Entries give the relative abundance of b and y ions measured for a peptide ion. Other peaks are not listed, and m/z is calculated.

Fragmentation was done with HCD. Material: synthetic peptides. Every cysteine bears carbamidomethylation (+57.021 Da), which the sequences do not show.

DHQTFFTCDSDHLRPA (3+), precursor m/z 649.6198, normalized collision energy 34
187.108  22.00 y2+
253.093  100.00 b2+
297.180  15.00 y5++
343.209  18.01 y3+
354.693  3.00 y6++
381.152  20.00 b3+
398.209  8.00 y7++
439.196  1.00 b7++
455.723  2.00 y8++
456.293  17.00 y4+
482.199  8.00 b4+
535.738  7.00 y9++
586.262  9.00 y10++
593.352  24.00 y5+
629.268  7.00 b5+
659.796  7.00 y11++
708.379  6.00 y6+
733.330  3.00 y12++
776.336  3.00 b6+
783.854  3.00 y13++
795.411  12.00 y7+
847.883  1.00 y14++
910.438  10.00 y8+
1070.468  9.00 y9+
1171.516  8.00 y10+
1318.584  2.00 y11+

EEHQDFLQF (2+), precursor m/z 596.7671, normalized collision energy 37
166.086  100.00 y1+
294.145  10.00 y2+
396.151  34.01 b3+
524.210  16.00 b4+
639.237  91.99 b5+
786.305  98.00 b6+
899.389  21.00 b7+

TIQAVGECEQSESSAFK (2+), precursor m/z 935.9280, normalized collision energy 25
147.113  3.00 y1+
215.139  9.00 b2+
294.181  7.00 y2+
343.198  25.00 b3+
365.218  3.00 y3+
414.235  45.00 b4+
452.250  5.00 y4+
513.303  20.00 b5+
539.282  9.00 y5+
570.325  3.00 b6+
668.325  3.00 y6+
679.780  3.00 y12++
699.367  4.00 b7+
729.314  7.00 y13++
755.357  10.00 y7+
764.833  4.00 y14++
828.862  38.99 y15++
859.398  2.00 b8+
883.416  7.00 y8+
988.440  1.00 b9+
1012.458  8.00 y9+
1116.499  2.00 b10+
1172.489  21.00 y10+
1301.531  13.00 y11+
1332.574  1.00 b12+
1358.553  100.00 y12+
1419.606  1.00 b13+
1457.621  27.00 y13+
1528.658  22.00 y14+
1656.717  5.00 y15+

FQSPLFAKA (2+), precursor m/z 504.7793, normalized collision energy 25
218.150  6.00 y2+
276.134  58.98 b2+
289.187  6.00 y3+
323.700  2.00 y6++
363.166  14.00 b3+
367.216  1.00 y7++
431.245  3.00 y8++
436.255  6.00 y4+
460.255  3.00 b8++
549.340  2.00 y5+
573.303  2.00 b5+
646.392  31.01 y6+
720.372  2.00 b6+
733.424  100.00 y7+
791.409  4.00 b7+
861.483  5.00 y8+